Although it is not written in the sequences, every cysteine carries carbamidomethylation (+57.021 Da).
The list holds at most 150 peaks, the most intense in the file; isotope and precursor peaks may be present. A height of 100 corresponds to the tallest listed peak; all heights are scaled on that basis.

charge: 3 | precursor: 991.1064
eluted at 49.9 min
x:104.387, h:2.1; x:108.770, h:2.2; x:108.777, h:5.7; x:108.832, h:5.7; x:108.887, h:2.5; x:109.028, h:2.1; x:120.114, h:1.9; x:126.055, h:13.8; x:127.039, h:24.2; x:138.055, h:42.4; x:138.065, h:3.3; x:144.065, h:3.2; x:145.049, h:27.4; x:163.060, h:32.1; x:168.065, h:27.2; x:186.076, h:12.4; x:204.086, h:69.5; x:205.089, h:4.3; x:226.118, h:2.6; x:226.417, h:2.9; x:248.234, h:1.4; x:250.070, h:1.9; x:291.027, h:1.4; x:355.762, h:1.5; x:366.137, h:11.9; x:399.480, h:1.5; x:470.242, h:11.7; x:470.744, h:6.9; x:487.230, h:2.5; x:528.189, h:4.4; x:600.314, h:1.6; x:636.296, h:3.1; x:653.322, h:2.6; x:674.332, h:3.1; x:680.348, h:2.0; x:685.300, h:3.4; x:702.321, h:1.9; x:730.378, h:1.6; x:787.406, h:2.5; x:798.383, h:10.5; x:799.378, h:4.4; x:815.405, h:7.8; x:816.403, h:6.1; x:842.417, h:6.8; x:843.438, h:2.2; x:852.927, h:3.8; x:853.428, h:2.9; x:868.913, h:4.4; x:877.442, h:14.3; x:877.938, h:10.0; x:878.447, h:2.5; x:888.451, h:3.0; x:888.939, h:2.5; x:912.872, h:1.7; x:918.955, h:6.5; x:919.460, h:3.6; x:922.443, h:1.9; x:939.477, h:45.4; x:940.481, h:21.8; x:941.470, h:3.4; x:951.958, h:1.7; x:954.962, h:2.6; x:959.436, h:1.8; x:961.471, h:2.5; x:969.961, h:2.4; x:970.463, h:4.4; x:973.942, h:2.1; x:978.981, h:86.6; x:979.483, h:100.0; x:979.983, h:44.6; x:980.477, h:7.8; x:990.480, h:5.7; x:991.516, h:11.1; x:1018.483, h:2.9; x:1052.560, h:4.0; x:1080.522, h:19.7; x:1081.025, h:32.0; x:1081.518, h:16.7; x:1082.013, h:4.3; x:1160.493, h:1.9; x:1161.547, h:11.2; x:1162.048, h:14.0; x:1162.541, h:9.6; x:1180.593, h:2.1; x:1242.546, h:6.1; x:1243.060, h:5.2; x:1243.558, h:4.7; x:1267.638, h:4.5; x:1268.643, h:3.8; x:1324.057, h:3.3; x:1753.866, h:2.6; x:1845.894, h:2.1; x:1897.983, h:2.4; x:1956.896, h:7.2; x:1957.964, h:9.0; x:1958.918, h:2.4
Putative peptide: LCN[+1216.4229]VSGALPPAGRHAAY as its M+1 isotope (0.90)
Modifications: an N-glycan of composition HexNAc2Hex5 on N3
Elemental formula: C122H196N26O57S
Calculated mass: 2969.2958 Da
Organism: Homo sapiens
Order not fixed by the main ion series: L1-V4, S5-A7, P10-A11, G12-Y17
Annotated peaks:
m/z 674.332: y6
m/z 842.417: y8
m/z 939.477: y9
m/z 470.242: y9++
m/z 1052.560: y10
m/z 1267.638: y13
m/z 487.230: b4
m/z 702.321: b7
m/z 815.405: b8
m/z 922.443: y9-NH3
m/z 685.300: b7-NH3
m/z 798.383: b8-NH3
m/z 787.406: a8
m/z 138.055: oxonium HexNAc fragment
m/z 144.065: oxonium HexNAc fragment
m/z 168.065: oxonium HexNAc-2H2O
m/z 186.076: oxonium HexNAc-H2O
m/z 204.086: oxonium HexNAc
m/z 366.137: oxonium HexHexNAc
m/z 528.189: oxonium Hex2HexNAc
m/z 877.442: Y0++
m/z 978.981: Y1++
m/z 1080.522: Y2++
m/z 1161.547: Y3++
m/z 1753.866: Y0
m/z 226.118: int(PAG)
m/z 205.089: oxonium HexNAc M+1
m/z 470.744: y9++ M+1
m/z 816.403: b8 M+1
m/z 877.938: Y0++ M+1
m/z 878.447: Y0++ M+2
m/z 940.481: y9 M+1
m/z 979.483: Y1++ M+1
m/z 979.983: Y1++ M+2
m/z 980.477: Y1++ M+3
m/z 1081.025: Y2++ M+1
m/z 1081.518: Y2++ M+2
m/z 1082.013: Y2++ M+3
m/z 1162.048: Y3++ M+1
m/z 1162.541: Y3++ M+2
m/z 1268.643: y13 M+1

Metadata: Taxon: Homo sapiens. Sample conditions: material: prefrontal cortex, sarkosyl-insoluble filament extract; clinical group: FTLD-TDP type C; extract: sarkosyl-insoluble, chymotrypsin digest; fraction: 4. The enzyme used for digestion was chymotrypsin. MS/MS on Q Exactive Plus, fragmentation by HCD.